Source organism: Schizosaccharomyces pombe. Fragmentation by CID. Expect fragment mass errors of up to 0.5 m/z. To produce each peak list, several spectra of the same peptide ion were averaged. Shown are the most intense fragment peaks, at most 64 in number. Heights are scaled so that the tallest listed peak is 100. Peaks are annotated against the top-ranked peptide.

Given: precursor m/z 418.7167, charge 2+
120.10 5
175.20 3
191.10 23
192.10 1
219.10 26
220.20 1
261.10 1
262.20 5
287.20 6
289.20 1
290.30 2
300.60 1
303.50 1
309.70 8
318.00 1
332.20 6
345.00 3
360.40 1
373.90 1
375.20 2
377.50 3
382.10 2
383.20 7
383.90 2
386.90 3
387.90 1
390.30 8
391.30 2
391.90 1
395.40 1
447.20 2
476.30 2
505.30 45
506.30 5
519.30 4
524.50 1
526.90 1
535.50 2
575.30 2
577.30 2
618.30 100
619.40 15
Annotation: {"y1 +R": 175.20, "y2 +S": 262.20, "y3 +Q": 390.30, "y4 +D": 505.30, "y5 +I": 618.30, "y5++": 309.70, "y6++ +F": 383.20, "b2 +AF": 219.10, "b3 +I": 332.20, "b4 +D": 447.20, "b5 +Q": 575.30, "a2": 191.10, "imm(F)": 120.10, "y3 13C": 391.30, "y4 13C": 506.30, "y5 13C": 619.40}
Proposed sequence: AFIDQSR - very strong
Modified residues: none
Formula: C36H57N11O12
Calculated monoisotopic mass: 835.4188 Da
Matched intensity: 84%
Backbone bonds with an ion: 6 of 6
Protein: Probable nucleoporin C890.06 (SPAC890.06, Q9URX8)
Location: 604-610
Taxon: Schizosaccharomyces pombe
Residues whose order the peaks leave open: none